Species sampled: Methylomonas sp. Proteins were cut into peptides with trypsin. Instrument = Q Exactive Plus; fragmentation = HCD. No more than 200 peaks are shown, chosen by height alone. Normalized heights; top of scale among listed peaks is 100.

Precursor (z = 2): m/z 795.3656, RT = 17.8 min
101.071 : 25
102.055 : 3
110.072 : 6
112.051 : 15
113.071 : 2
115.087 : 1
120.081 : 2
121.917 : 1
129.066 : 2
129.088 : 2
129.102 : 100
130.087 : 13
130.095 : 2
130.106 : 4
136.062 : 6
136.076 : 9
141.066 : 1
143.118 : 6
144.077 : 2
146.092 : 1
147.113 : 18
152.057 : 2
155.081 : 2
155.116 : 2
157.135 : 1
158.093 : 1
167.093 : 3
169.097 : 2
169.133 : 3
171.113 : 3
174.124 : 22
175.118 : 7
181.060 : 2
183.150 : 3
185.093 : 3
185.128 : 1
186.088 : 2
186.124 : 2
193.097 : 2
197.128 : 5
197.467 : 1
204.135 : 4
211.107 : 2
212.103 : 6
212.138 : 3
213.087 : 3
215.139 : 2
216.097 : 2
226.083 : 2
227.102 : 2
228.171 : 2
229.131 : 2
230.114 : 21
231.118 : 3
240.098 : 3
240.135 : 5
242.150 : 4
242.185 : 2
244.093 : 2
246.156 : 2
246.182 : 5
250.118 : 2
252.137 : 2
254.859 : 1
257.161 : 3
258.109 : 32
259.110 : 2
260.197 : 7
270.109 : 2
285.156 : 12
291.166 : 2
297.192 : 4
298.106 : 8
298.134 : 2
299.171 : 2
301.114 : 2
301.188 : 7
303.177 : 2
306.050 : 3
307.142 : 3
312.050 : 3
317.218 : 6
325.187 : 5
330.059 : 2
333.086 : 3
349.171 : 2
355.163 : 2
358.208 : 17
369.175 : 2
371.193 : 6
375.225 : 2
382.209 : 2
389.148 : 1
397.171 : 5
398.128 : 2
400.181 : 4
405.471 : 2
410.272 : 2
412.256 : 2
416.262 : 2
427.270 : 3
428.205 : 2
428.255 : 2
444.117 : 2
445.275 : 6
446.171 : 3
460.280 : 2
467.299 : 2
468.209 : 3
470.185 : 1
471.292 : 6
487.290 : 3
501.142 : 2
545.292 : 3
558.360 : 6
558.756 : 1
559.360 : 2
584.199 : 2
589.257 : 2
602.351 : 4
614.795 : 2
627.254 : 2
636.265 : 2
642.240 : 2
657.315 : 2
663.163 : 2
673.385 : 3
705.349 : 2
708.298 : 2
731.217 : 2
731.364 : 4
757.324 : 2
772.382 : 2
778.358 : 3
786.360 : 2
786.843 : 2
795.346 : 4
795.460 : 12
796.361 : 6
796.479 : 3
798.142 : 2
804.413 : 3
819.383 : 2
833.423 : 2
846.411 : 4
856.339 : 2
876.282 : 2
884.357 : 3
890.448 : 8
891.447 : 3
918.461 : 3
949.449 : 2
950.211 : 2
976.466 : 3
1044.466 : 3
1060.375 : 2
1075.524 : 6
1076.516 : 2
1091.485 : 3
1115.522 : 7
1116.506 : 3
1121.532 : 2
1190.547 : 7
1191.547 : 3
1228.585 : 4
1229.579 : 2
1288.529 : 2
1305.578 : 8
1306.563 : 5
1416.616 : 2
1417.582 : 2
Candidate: [Carbamidomethyl]-VQDDGQGC[Carbamidomethyl]DLQAVK (0.75)
What each peak is:
101.071 → immonium Q
129.102 → a1
130.087 → y1-17
130.106 → a1 isotope
147.113 → y1
228.171 → y2-18
246.182 → y2
257.161 → a2
285.156 → b2
299.171 → internal QAV
301.114 → internal DGQ
317.218 → y3
333.086 → internal GC[Carbamidomethyl]D
389.148 → internal C[Carbamidomethyl]DL
400.181 → b3
412.256 → internal LQAV
427.270 → y4-18
428.255 → y4-17
445.275 → y4
446.171 → internal GC[Carbamidomethyl]DL
558.360 → y5
559.360 → y5 isotope
673.385 → y6
757.324 → b7
786.360 → precursor-18(2+)
786.843 → precursor-17(2+)
833.423 → y7
890.448 → y8
891.447 → y8 isotope
1075.524 → y10
1190.547 → y11
1191.547 → y11 isotope
1288.529 → y12-17
1305.578 → y12
1416.616 → y13-17